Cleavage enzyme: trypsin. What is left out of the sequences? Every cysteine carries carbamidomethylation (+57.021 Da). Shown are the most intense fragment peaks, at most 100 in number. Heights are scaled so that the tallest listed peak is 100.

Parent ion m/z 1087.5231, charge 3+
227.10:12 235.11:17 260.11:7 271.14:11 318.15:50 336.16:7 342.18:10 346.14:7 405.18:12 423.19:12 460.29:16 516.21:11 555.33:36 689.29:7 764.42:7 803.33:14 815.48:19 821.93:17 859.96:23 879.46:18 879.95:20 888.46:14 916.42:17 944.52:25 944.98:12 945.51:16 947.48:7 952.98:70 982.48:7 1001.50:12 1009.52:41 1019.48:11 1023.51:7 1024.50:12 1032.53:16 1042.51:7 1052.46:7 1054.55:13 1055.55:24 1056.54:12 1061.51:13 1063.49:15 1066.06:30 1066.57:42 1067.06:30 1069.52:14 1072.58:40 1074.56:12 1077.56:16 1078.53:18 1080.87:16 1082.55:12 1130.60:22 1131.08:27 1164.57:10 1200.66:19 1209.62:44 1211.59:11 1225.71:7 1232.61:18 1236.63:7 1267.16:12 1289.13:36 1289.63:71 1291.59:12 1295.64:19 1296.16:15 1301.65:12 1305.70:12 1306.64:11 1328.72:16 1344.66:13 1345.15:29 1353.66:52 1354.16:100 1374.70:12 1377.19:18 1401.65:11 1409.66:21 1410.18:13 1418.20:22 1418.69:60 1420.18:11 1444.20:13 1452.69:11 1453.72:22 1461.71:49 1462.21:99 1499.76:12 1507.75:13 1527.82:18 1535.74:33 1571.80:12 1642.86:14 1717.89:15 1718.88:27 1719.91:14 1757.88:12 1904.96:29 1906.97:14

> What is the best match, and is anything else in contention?
STFSEDNGYELIFDDAQQKQENQLTAIR - 0.90

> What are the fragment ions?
{"460.29": "y4", "815.48": "y7", "944.52": "y8", "1072.58": "y9", "1200.66": "y10", "1328.72": "y11", "1527.82": "y13", "764.42": "y13^2", "1642.86": "y14", "821.93": "y14^2", "1757.88": "y15", "879.46": "y15^2", "1904.96": "y16", "952.98": "y16^2", "1009.52": "y17^2", "1066.06": "y18^2", "1130.60": "y19^2", "336.16": "b3", "423.19": "b4", "1054.55": "y9-H2O", "1055.55": "y9-NH3", "1289.13": "y22-NH3^2", "318.15": "b3-H2O", "405.18": "b4-H2O", "1289.63": "y22-NH3^2 M+1"}